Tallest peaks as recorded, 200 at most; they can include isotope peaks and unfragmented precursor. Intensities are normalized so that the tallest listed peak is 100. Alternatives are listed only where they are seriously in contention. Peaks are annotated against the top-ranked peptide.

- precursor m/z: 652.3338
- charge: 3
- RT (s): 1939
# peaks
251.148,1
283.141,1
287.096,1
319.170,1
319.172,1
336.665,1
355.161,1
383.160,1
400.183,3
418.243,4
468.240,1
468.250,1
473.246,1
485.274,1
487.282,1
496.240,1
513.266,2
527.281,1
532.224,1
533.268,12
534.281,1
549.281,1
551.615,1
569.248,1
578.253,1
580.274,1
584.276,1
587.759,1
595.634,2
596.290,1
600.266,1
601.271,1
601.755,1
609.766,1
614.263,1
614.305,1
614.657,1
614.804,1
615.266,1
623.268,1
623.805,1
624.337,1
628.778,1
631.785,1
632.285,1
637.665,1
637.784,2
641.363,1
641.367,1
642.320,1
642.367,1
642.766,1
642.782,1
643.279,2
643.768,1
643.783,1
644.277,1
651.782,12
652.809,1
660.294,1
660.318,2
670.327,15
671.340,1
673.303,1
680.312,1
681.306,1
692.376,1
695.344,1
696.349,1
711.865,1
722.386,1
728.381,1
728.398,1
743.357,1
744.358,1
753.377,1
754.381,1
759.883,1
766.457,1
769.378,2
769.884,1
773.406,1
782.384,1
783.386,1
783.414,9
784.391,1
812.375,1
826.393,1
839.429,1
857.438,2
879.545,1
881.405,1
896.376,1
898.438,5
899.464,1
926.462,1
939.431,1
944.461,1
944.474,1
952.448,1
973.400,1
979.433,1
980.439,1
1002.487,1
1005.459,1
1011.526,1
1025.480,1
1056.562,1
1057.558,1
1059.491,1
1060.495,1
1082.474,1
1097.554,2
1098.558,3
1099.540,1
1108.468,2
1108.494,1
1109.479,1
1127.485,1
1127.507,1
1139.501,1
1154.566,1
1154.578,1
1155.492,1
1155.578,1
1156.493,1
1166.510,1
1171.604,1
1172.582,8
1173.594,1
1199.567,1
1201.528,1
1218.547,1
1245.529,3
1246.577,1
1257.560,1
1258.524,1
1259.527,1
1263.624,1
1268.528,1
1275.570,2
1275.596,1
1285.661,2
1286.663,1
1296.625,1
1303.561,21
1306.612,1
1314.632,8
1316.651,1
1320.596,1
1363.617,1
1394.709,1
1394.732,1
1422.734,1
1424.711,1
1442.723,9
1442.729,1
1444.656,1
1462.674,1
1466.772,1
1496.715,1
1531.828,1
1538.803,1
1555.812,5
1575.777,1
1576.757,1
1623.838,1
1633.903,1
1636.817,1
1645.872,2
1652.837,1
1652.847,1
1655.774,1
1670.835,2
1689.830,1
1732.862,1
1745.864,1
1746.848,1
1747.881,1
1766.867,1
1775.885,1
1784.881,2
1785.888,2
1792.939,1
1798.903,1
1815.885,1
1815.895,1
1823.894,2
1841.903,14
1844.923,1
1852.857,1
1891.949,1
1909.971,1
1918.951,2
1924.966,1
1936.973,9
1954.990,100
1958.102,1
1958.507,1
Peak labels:
  319.172 y3 +SGR
  418.243 y4 +V
  533.268 y5 +D
  670.327 y6 +H
  783.414 y7 +I
  898.438 y8 +D
  1011.526 y9 +I
  1098.558 y10 +S
  614.305 y11 2+ +E
  1314.632 y12 +S
  1442.723 y13 +K
  1555.812 y14 +L
  1670.835 y15 +N(+0.98)
  1784.881 y16 +N
  595.634 y16 3+
  1841.903 y17 +G
  400.183 b4
  513.266 b5 +L
  641.363 b6 +K
  728.398 b7 +S
  857.438 b8 +E
  944.461 b9 +S
  1057.558 b10 +I
  1172.582 b11 +D
  1285.661 b12 +I
  1422.734 b13 +H
  711.865 b13 2+
  769.378 b14 2+ +D
  1636.817 b15 +V
  881.405 y8-NH3
  1296.625 y12-H2O
  1424.711 y13-H2O
  1538.803 y14-NH3
  1652.837 y15-H2O
  1766.867 y16-H2O
  1823.894 y17-H2O
  383.160 b4-NH3
  496.240 b5-NH3
  624.337 b6-NH3
  839.429 b8-H2O
  926.462 b9-H2O
  1154.566 b11-H2O
  485.274 a5
  1394.732 a13
  1954.990 prec
  251.148 internal-IH
  614.804 y11 2+ isotope
  769.884 b14 2+ isotope
  1155.578 b11-H2O isotope
  1173.594 b11 isotope
  1286.663 b12 isotope
  1785.888 y16 isotope
Sequence: LGNN(+0.98)LKSESIDIHDVSGR
Posterior probability: 0.60
Alternatives: LGN(+0.98)NLKSESIDIHDVSGR 0.35
Species: Chryseobacterium nematophagum

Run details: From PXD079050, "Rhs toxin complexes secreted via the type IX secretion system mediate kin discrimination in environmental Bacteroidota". In terms of species, the sample is from Chryseobacterium nematophagum. Experimental condition: material: culture supernatant (secreted proteins); genotype: wild type; time: overnight culture; extract: TCA precipitation. The sample was digested using trypsin. Measured on timsTOF HT.